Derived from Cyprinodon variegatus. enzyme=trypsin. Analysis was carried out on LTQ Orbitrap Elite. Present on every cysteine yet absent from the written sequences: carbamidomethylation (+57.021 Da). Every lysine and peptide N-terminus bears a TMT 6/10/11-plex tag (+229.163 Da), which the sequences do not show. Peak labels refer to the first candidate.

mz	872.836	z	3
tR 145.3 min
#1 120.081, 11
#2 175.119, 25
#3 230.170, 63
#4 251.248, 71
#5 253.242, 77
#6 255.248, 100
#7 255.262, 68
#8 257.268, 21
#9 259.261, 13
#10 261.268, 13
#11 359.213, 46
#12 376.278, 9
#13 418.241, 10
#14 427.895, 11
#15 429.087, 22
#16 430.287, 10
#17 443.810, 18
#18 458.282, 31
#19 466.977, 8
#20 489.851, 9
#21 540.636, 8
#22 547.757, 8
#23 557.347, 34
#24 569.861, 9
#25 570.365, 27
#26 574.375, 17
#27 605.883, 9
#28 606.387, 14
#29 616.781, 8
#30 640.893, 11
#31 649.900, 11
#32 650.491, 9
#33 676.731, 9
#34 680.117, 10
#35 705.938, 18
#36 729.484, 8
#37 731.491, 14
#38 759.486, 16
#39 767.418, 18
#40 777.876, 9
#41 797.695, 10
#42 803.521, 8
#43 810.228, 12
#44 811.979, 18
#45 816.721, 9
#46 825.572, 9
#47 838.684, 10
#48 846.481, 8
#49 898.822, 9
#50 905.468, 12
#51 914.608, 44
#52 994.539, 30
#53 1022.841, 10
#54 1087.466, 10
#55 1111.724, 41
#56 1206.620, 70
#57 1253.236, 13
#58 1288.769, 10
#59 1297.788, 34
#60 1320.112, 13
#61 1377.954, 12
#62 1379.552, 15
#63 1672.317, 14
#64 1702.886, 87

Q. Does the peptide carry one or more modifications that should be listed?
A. No, none to report.

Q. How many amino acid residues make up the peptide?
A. A total of 19 residues.

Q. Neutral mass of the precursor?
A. The m/z less the proton mass (1.00728), all multiplied by 3, is 2615.486 Da.

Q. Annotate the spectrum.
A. 175.12 [y1 +R], 767.42 [y6], 994.54 [y8 +VQ], 1206.62 [y10 +PD], 1702.89 [y15], 359.21 [b1 +E], 458.28 [b2 +V], 557.35 [b3 +V], 914.61 [b4 +K], 570.37 [b6²⁺ +PQ], 605.88 [b7²⁺ +A], 1297.79 [b8 +S], 705.94 [b9²⁺ +L], 811.98 [b11²⁺ +PD], 418.24 [y3-NH3], 640.89 [b8-NH3²⁺], 430.29 [a2], 120.08 [imm F], 230.17 [whole tag]

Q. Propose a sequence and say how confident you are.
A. EVVKPQASLPDVQGFQFLR [almost certain]